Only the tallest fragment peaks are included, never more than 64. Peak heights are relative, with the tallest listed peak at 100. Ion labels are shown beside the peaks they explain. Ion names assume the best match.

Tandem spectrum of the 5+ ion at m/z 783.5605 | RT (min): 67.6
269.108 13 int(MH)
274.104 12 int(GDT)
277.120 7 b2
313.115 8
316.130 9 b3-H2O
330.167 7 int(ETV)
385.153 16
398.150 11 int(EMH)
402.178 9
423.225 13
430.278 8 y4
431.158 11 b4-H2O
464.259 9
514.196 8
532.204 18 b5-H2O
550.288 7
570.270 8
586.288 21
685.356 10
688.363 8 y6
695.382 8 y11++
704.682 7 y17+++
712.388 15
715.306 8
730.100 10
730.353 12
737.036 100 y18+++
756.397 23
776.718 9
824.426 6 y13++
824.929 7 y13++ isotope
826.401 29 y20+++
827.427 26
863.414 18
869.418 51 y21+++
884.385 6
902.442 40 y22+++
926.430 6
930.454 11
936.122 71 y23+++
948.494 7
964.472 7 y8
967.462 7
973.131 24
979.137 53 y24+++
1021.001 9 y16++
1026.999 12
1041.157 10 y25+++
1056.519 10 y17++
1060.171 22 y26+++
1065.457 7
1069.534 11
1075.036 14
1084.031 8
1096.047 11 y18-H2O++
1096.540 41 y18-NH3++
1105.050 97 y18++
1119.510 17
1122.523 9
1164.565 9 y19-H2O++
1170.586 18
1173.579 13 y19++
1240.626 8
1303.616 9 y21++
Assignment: EFGDTGEGWETVEMHPAYTEEELRRFEEELAAR (confidence 0.99)
PTMs: none | Formula: C170H249N45O60S | Monoisotopic mass: 3912.7537 Da | Bonds covered: 17 of 32 | From protein: Nucleobindin-1 (NUCB1, Q02818) | Protein positions: 325-357 | Protein's organism: Homo sapiens | Precursor neutral mass: 3912.766 Da

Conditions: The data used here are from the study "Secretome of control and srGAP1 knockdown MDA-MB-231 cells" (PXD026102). This one is from Homo sapiens. Experimental condition: strain: MDA-MB-231; material: conditioned medium (secretome); health: breast cancer; time: 48 h conditioning. Cleavage enzyme: trypsin. Instrument: Q Exactive HF.